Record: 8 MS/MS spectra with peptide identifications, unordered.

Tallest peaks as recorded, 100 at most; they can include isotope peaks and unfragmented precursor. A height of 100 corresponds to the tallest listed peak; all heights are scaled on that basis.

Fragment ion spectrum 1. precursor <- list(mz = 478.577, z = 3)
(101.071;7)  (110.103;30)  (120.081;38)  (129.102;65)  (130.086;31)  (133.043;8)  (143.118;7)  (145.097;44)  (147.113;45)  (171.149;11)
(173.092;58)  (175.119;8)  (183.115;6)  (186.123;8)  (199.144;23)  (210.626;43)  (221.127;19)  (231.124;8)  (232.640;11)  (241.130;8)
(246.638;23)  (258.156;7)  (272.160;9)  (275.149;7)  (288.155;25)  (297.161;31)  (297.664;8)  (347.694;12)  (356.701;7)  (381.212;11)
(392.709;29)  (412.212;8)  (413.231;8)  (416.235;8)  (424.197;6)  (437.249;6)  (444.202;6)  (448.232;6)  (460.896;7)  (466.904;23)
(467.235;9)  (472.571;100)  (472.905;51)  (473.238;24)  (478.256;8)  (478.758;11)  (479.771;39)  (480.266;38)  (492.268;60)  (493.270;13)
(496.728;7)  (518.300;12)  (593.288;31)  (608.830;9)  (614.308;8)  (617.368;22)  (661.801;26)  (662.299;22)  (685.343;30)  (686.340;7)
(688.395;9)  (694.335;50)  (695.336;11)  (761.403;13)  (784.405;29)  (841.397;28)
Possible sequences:
1. TRPHTFTSNSGTK (firm, 99%)
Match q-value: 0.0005; Observed mass: 1432.709 Da; Stretches of unproven order: T1-R2, P3-H4, S8-T12
Fragment assignments:
- 120.081: immonium F
- 129.102: y(1)-H2O
- 130.086: y(1)-NH3
- 147.113: y(1)
- 241.130: b(2)-NH3
- 246.638: b(4) 2+
- 258.156: b(2)
- 288.155: y(3)-NH3
- 297.161: b(5) 2+
- 297.664: b(5) 2+ isotope
- 412.212: b(7)-H2O 2+
- 472.571: parent-H2O 3+
- 472.905: parent-H2O 3+ isotope
- 473.238: parent-H2O 3+ 2nd isotope
- 492.268: b(4)
- 493.270: b(4) isotope
- 593.288: y(6)
- 694.335: y(7)
- 695.336: y(7) isotope
- 841.397: y(8)
Probably co-isolated: TAVAVAHC[Carbamidomethyl]K, 2+, precursor 478.75. Ions: b(2) 173.092, b(3) 272.160, y(3) 444.202, y(5) 614.308, y(6) 685.343

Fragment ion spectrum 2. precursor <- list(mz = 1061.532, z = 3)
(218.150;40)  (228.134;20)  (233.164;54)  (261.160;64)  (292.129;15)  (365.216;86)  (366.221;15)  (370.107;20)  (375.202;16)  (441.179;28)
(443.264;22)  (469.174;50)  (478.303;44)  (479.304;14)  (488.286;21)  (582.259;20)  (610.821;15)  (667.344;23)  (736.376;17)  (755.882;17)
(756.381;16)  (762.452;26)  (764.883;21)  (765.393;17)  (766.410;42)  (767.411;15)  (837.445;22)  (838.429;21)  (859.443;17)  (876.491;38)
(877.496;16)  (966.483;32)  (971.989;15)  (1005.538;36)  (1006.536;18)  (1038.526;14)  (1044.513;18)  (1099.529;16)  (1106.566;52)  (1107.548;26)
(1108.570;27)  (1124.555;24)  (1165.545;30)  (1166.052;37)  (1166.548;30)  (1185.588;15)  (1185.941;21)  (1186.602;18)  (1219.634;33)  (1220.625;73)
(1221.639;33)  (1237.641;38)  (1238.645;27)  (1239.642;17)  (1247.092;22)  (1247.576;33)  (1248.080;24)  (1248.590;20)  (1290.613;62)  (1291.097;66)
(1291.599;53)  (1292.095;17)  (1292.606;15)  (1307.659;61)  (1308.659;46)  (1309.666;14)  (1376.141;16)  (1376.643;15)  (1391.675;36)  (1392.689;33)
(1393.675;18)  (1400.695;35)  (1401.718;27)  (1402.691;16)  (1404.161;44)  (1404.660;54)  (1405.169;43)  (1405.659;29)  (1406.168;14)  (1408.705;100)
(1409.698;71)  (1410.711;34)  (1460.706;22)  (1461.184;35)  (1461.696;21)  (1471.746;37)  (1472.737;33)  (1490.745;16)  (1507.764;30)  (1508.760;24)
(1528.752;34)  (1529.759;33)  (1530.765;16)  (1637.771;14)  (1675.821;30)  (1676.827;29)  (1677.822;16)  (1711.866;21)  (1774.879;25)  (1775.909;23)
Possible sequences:
1. SSEILHVAEGTLYAGFVTSNTENGNLLFAK (good, 90%)
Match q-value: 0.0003; Observed mass: 3181.574 Da; Stretches of unproven order: S1-H6, G10-T11, G24-L26, A29-K30
Fragment assignments:
- 218.150: y(2)
- 228.134: int. NL
- 233.164: int. LF-CO
- 261.160: int. LF
- 292.129: int. YAG
- 365.216: y(3)
- 366.221: y(3) isotope
- 375.202: int. AGFV
- 478.303: y(4)
- 479.304: y(4) isotope
- 488.286: int. NLLF
- 610.821: y(11) 2+
- 667.344: b(6)
- 736.376: b(14) 2+
- 755.882: b(15)-H2O 2+
- 756.381: b(15)-H2O 2+ isotope
- 762.452: y(7)
- 764.883: b(15) 2+
- 766.410: b(7)
- 767.411: b(7) isotope
- 837.445: b(8)
- 838.429: b(16) 2+
- 876.491: y(8)
- 877.496: y(8) isotope
- 966.483: b(9)
- 1005.538: y(9)
- 1006.536: y(9) isotope
- 1106.566: y(10)
- 1124.555: b(11)
- 1219.634: b(12)-H2O
- 1220.625: y(11)
- 1237.641: b(12)
- 1238.645: b(12) isotope
- 1239.642: b(12) 2nd isotope
- 1290.613: y(12)-NH3
- 1307.659: y(12)
- 1308.659: y(12) isotope
- 1309.666: y(12) 2nd isotope
- 1391.675: y(13)-NH3
- 1392.689: y(13)-NH3 isotope
- 1400.695: b(13)
- 1408.705: y(13)
- 1409.698: y(13) isotope
- 1410.711: y(13) 2nd isotope
- 1471.746: b(14)
- 1472.737: b(14) isotope
- 1490.745: y(14)-NH3
- 1507.764: y(14)
- 1508.760: y(14) isotope
- 1528.752: b(15)
- 1529.759: b(15) isotope
- 1530.765: b(15) 2nd isotope
- 1675.821: b(16)
- 1676.827: b(16) isotope
- 1677.822: b(16) 2nd isotope
- 1711.866: y(16)
- 1774.879: b(17)

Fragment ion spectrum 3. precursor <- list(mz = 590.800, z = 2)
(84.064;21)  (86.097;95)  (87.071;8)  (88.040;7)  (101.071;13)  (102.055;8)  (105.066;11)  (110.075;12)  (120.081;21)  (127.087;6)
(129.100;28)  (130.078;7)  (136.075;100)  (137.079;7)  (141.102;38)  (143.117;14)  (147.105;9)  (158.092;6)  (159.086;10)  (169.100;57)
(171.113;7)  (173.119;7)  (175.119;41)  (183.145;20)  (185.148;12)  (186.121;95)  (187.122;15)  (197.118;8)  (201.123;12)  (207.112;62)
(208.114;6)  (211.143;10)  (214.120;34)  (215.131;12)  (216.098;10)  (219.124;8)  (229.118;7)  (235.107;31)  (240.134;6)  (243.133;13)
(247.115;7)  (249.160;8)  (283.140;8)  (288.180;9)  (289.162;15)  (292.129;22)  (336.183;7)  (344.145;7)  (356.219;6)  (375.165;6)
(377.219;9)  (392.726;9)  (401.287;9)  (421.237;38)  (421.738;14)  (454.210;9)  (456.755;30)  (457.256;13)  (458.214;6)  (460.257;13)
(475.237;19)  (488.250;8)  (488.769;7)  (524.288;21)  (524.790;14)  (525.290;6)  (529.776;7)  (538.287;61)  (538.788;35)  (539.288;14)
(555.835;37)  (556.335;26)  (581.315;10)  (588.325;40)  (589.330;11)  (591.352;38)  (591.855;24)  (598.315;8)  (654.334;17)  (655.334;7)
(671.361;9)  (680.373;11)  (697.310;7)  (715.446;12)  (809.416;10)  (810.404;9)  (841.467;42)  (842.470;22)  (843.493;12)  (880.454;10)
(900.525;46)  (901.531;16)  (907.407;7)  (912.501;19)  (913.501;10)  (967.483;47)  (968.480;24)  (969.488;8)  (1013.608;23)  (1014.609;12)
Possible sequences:
1. NVSAEVASFTR (firm, 99%)
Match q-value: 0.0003; Observed mass: 1179.585 Da; Stretches of unproven order: N1-V2, V6-T10
Fragment assignments:
- 102.055: immonium E
- 120.081: immonium F
- 158.092: y(1)-NH3
- 175.119: y(1)
- 186.121: a(2)
- 187.122: a(2) isotope
- 214.120: b(2)
- 283.140: b(3)-H2O
- 475.237: y(9)-H2O 2+
- 680.373: y(6)
- 809.416: y(7)
- 880.454: y(8)
- 967.483: y(9)
- 968.480: y(9) isotope
- 969.488: y(9) 2nd isotope

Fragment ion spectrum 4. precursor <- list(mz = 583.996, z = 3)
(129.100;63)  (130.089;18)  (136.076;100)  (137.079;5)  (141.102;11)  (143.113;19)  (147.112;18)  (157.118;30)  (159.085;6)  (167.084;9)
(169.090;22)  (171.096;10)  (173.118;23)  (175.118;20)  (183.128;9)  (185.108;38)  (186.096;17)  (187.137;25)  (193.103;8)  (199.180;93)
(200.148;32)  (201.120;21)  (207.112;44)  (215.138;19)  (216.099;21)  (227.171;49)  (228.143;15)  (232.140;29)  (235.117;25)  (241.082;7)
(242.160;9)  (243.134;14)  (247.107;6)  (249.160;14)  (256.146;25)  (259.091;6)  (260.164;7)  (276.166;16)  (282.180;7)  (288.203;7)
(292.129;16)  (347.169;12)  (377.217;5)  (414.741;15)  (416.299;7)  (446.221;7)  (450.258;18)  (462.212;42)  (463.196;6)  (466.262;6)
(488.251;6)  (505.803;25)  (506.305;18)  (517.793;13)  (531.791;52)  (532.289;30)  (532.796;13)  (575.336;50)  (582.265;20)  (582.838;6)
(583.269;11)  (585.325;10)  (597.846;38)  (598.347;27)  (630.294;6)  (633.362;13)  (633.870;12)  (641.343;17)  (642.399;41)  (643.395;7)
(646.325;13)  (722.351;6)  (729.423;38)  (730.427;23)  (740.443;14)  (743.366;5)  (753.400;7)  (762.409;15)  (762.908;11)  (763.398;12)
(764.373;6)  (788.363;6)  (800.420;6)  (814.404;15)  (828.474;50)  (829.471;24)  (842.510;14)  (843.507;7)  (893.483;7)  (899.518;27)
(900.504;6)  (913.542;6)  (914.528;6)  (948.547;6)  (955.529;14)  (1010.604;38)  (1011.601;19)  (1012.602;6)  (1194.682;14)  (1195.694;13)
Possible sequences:
1. LLEEAPSPALSPELRK (firm, 99%)
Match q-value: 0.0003; Observed mass: 1748.966 Da; Stretches of unproven order: P6-S7, P12-E13, L14-R15
Fragment assignments:
- 130.089: y(1)-NH3
- 147.112: y(1)
- 199.180: a(2)
- 282.180: int. PAL
- 416.299: y(3)
- 505.803: y(9) 2+
- 506.305: y(9) 2+ isotope
- 597.846: y(11) 2+
- 598.347: y(11) 2+ isotope
- 633.362: y(12) 2+
- 642.399: y(5)
- 729.423: y(6)
- 730.427: y(6) isotope
- 753.400: y(14)-H2O 2+
- 762.409: y(14) 2+
- 762.908: y(14) 2+ isotope
- 842.510: y(7)
- 843.507: y(7) isotope
- 913.542: y(8)
- 1010.604: y(9)
- 1011.601: y(9) isotope
- 1012.602: y(9) 2nd isotope
- 1194.682: y(11)
- 1195.694: y(11) isotope

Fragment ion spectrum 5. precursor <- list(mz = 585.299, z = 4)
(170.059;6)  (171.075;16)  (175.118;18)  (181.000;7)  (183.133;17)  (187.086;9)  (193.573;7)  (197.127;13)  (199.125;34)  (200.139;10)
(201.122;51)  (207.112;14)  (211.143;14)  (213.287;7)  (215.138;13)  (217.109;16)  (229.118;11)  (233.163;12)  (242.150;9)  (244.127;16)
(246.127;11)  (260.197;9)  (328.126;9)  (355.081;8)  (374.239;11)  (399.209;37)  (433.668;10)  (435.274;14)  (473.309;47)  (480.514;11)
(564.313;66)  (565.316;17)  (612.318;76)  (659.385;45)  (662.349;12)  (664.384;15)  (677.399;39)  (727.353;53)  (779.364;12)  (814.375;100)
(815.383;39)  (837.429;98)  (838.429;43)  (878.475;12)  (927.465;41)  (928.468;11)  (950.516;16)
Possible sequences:
1. ESFDQGTLHLIGLLSDGGVHSR (good, 90%)
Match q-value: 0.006; Observed mass: 2337.167 Da; Stretches of unproven order: E1-L13, G17-V19, H20-S21
Fragment assignments:
- 175.118: y(1)
- 399.209: y(3)
- 612.318: y(6)
- 727.353: y(7)
- 814.375: y(8)
- 815.383: y(8) isotope
- 927.465: y(9)
- 928.468: y(9) isotope
Probably co-isolated: YKETWPLC[Carbamidomethyl]IEFLR, 3+, precursor 585.64. Ions: y(4) 564.313, y(5) 677.399, y(6) 837.429, y(7) 950.516

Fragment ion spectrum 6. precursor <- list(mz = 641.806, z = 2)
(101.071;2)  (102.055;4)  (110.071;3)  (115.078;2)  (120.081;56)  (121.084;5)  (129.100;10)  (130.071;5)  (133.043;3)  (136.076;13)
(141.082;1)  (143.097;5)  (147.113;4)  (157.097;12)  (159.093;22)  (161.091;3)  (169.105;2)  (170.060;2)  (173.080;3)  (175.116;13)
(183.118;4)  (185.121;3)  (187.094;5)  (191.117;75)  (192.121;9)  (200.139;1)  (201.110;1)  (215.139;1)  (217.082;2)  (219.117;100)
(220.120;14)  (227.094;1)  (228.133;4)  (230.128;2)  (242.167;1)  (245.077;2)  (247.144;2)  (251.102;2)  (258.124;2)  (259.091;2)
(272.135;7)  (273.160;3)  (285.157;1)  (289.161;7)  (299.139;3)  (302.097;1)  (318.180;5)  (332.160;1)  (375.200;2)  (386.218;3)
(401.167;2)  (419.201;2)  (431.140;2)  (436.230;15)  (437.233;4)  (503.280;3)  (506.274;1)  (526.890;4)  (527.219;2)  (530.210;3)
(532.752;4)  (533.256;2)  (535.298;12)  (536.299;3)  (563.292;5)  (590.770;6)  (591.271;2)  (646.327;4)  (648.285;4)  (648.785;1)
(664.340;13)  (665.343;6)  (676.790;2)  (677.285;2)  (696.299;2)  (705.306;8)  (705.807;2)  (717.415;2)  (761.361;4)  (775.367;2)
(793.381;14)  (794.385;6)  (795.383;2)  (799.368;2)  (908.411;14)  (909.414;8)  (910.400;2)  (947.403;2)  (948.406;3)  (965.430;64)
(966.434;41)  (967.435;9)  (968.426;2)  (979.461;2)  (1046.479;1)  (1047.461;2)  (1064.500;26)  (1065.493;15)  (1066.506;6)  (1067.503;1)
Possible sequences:
1. AFVGDEEVFNR (firm, 99%)
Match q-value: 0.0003; Observed mass: 1281.597 Da; Stretches of unproven order: A1-F2
Fragment assignments:
- 102.055: immonium E
- 120.081: immonium F
- 121.084: immonium F isotope
- 129.100: int. VG-CO
- 157.097: int. VG
- 175.116: y(1)
- 191.117: a(2)
- 192.121: a(2) isotope
- 217.082: int. DE-CO
- 245.077: int. DE
- 247.144: int. FV
- 259.091: int. EE
- 272.135: y(2)-NH3
- 289.161: y(2)
- 302.097: int. GDE
- 318.180: b(3)
- 375.200: b(4)
- 401.167: int. VGDE
- 419.201: y(3)-NH3
- 431.140: int. GDEE
- 436.230: y(3)
- 437.233: y(3) isotope
- 532.752: y(9) 2+
- 533.256: y(9) 2+ isotope
- 535.298: y(4)
- 536.299: y(4) isotope
- 646.327: y(5)-H2O
- 664.340: y(5)
- 665.343: y(5) isotope
- 775.367: y(6)-H2O
- 793.381: y(6)
- 794.385: y(6) isotope
- 795.383: y(6) 2nd isotope
- 908.411: y(7)
- 909.414: y(7) isotope
- 948.406: y(8)-NH3
- 965.430: y(8)
- 966.434: y(8) isotope
- 967.435: y(8) 2nd isotope
- 1046.479: y(9)-H2O
- 1064.500: y(9)

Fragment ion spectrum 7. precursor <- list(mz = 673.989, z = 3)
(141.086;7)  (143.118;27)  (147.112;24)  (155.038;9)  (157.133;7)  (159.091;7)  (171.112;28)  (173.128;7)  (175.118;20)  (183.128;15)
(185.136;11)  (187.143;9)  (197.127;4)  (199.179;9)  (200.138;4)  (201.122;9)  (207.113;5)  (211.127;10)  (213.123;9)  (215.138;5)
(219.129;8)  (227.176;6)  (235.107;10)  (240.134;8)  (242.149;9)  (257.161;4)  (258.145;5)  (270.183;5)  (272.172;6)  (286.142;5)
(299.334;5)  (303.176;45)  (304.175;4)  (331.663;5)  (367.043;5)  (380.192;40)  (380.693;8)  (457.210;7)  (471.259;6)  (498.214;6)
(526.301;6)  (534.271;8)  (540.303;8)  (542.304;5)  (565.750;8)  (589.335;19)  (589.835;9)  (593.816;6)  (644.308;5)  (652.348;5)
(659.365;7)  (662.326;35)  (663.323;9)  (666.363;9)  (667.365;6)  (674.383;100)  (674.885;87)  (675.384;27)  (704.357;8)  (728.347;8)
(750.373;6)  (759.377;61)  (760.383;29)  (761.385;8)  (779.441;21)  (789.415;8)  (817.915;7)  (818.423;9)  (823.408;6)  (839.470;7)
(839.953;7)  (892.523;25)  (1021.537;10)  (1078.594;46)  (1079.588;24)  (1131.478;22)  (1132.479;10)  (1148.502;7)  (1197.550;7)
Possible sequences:
1. QSLDHFSFADLPPFDQR (good, 90%)
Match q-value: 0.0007; Observed mass: 2018.945 Da; Stretches of unproven order: Q1-F6, S7-D10, P13-D15
Fragment assignments:
- 175.118: y(1)
- 303.176: y(2)
- 331.663: y(5) 2+
- 380.192: y(6) 2+
- 380.693: y(6) 2+ isotope
- 457.210: int. PPFD
- 565.750: b(10)-H2O 2+
- 644.308: y(5)-H2O
- 662.326: y(5)
- 728.347: b(6)
- 759.377: y(6)
- 760.383: y(6) isotope
- 761.385: y(6) 2nd isotope
- 1131.478: b(10)-NH3
- 1132.479: b(10)-NH3 isotope
- 1148.502: b(10)

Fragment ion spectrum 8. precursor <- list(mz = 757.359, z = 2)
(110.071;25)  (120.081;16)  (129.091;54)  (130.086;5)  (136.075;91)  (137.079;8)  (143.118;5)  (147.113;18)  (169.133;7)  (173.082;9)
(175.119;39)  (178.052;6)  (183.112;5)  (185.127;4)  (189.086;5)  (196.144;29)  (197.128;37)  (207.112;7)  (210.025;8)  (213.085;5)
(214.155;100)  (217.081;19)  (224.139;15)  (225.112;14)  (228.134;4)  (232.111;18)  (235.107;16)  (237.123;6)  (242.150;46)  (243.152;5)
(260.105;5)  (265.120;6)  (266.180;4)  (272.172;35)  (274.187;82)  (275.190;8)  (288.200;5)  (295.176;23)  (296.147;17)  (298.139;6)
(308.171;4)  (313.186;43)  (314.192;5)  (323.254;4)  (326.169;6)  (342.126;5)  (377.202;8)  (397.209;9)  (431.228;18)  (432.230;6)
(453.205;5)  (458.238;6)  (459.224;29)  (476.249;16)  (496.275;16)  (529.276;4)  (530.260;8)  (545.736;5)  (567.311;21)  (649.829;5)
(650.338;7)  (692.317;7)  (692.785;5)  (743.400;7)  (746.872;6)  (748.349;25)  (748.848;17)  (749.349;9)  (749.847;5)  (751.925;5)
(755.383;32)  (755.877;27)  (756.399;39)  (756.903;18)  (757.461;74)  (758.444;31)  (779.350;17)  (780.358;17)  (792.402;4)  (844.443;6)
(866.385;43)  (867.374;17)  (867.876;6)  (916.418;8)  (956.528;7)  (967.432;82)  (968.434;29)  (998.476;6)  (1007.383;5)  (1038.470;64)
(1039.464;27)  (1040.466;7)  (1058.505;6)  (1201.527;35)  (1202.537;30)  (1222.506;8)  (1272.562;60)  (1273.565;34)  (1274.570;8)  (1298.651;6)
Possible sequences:
1. QIAYATSSSESDVR (firm, 99%)
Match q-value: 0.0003; Observed mass: 1512.703 Da; Stretches of unproven order: Q1-I2, S9-E10, S11-D12
Fragment assignments:
- 136.075: immonium Y
- 137.079: immonium Y isotope
- 175.119: y(1)
- 185.127: int. IA
- 189.086: int. TS
- 207.112: int. AY-CO
- 214.155: a(2)
- 217.081: int. SE
- 224.139: b(2)-H2O
- 235.107: int. AY
- 242.150: b(2)
- 243.152: b(2) isotope
- 274.187: y(2)
- 275.190: y(2) isotope
- 295.176: b(3)-H2O
- 313.186: b(3)
- 314.192: b(3) isotope
- 458.238: b(4)-H2O
- 459.224: b(4)-NH3
- 476.249: b(4)
- 529.276: b(5)-H2O
- 530.260: b(5)-NH3
- 692.317: y(6)
- 748.349: parent-H2O 2+
- 748.848: parent-H2O 2+ isotope
- 749.349: parent-H2O 2+ 2nd isotope
- 749.847: parent-H2O 2+ 3rd isotope
- 779.350: y(7)
- 780.358: y(7) isotope
- 866.385: y(8)
- 967.432: y(9)
- 968.434: y(9) isotope
- 1038.470: b(10)
- 1039.464: b(10) isotope
- 1040.466: b(10) 2nd isotope
- 1201.527: y(11)
- 1202.537: y(11) isotope
- 1272.562: y(12)
- 1273.565: y(12) isotope
- 1274.570: y(12) 2nd isotope

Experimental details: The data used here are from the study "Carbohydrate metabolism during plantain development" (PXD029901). The specimen is from Musa AAB Group. Fruit pulp proteomes of two plantain banana cultivars were followed from bunch emergence to maturity to study starch and sugar synthesis and breakdown. Five plants per cultivar were sampled repeatedly, one fruit per plant, at successive weeks after bunch emergence (6 to 12 weeks analysed by proteomics), combined with metabolite quantification and flux modelling. Proteins were digested with trypsin. Instrument: Q Exactive.